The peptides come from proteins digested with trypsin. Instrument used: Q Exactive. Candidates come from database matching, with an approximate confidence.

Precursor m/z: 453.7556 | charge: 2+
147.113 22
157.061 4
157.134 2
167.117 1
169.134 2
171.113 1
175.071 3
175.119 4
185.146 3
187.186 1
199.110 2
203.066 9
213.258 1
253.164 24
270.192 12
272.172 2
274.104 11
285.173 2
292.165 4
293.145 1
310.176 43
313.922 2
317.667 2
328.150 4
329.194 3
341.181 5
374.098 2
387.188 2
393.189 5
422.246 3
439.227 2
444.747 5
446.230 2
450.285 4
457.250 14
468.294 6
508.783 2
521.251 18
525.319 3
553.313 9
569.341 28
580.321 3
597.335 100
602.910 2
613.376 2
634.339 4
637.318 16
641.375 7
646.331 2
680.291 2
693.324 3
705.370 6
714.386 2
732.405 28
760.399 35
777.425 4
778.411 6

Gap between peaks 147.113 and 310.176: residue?
The observed gap, 163.063, agrees with the residue mass of tyrosine (Y), 163.063.

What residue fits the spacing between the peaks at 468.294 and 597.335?
The difference is 129.041, which corresponds to glutamate (E), residue mass 129.043.

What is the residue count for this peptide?
Length: 7 residues.

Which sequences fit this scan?
LRPTEYK
Confidence in the match: high, 85%
Other candidates: other - very low, 15%

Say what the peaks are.
597.335 b5 | 310.176 y2 | 760.399 b6 | 732.405 a6 | 569.341 a5 | 253.164 b2-NH3 | 147.113 y1 | 637.318 y5 | 270.192 b2 | 468.294 b4 | 444.747 precursor-H2O²⁺ | 328.150 internal-PTE | 292.165 y2-H2O | 450.285 b4-H2O | 199.110 internal-PT | 171.113 internal-PT-CO

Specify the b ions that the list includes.
b2, b4, b5 and b6.

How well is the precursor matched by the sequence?
Theoretical m/z = 453.7558, thus error = -0.5 ppm.

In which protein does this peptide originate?
Large ribosomal subunit protein eL34y (RPL34B, Q9FE65), residues 57 to 63.

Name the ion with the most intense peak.
You are looking at b5 at m/z 597.335, which corresponds to the first 5 residues (LRPTE), charge 1+.